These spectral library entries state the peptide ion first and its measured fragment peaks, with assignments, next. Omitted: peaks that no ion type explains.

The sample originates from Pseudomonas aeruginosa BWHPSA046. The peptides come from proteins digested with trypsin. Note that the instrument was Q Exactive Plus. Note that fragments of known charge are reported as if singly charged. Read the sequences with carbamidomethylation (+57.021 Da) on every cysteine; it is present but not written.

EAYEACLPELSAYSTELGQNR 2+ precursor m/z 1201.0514
"201.087","1" (b2);
"293.114","4" (internal YE);
"340.189","1" (internal LPE);
"346.142","1" (b3-18);
"361.118","3" (internal EAC);
"364.148","6" (b3);
"474.243","3" (y4);
"493.191","1" (b4);
"546.220","2" (b5-18);
"564.237","3" (b5);
"587.325","3" (y5);
"716.374","1" (y6);
"724.259","3" (b6);
"837.347","2" (b7);
"904.444","6" (y8);
"1067.512","8" (y9);
"1138.552","7" (y10);
"1225.578","12" (y11);
"1338.664","6" (y12);
"1546.764","2" (y14-18);
"1547.727","2" (y14-17);
"1564.757","100" (y14);
"1677.852","13" (y15);
"1837.869","10" (y16);
"1908.921","3" (y17)
Match probability: 99%

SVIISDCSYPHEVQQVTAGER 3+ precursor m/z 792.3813
"175.120","9" (y1);
"187.108","24" (b2);
"199.180","14" (internal II-28);
"227.176","6" (internal II);
"300.192","28" (b3);
"363.100","4" (internal SDC);
"413.281","2" (b4);
"432.220","2" (y4);
"533.269","7" (y5);
"757.377","6" (y13(2+));
"760.393","8" (y7);
"880.907","13" (y15(2+));
"888.454","6" (y8);
"987.527","7" (y9);
"1029.977","3" (y18-17(2+));
"1116.561","10" (y10);
"1253.623","9" (y11);
"1350.676","85" (y12);
"1875.825","15" (y16);
"1962.865","100" (y17);
"2075.953","58" (y18);
"2189.033","13" (y19)
Match probability: 99%

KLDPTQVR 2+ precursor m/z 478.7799
"70.066","6" (immonium P);
"72.082","7" (immonium V);
"74.061","8" (immonium T);
"84.045","10" (immonium Q-17);
"84.081","55" (immonium K-17);
"86.097","35" (immonium L/I);
"101.072","5" (immonium Q);
"101.108","8" (a1);
"112.088","3" (immonium R-17);
"175.119","12" (y1);
"199.108","4" (internal PT);
"242.189","2" (b2);
"339.201","3" (b3-18);
"340.188","2" (b3-17);
"357.213","15" (b3);
"600.346","100" (y5);
"715.373","35" (y6);
"828.460","23" (y7)
Match probability: 90%

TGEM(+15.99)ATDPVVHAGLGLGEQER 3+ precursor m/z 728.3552
"159.076","23" (b2);
"175.119","29" (y1);
"228.133","8" (internal GLG);
"288.119","9" (b3);
"435.154","10" (b4);
"788.392","17" (y7);
"839.433","23" (y16(2+));
"874.945","45" (y17(2+));
"958.495","31" (y9);
"1029.530","31" (y10);
"1166.599","60" (y11);
"1461.775","100" (y14)
Match probability: 90%

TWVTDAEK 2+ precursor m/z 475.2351
"72.081","52" (immonium V);
"74.061","21" (a1);
"84.045","21" (immonium E-18);
"84.081","22" (immonium K-17);
"102.055","11" (immonium E);
"129.102","37" (y1-18);
"147.112","27" (y1);
"159.092","4" (immonium W);
"260.139","71" (a2);
"270.123","5" (b2-18);
"288.135","28" (b2);
"329.183","6" (y3-18);
"347.192","11" (y3);
"387.188","8" (internal VTDA);
"416.193","4" (y7-17(2+));
"462.221","9" (y4);
"563.269","28" (y5);
"662.335","100" (y6);
"848.410","5" (y7)
Match probability: 99%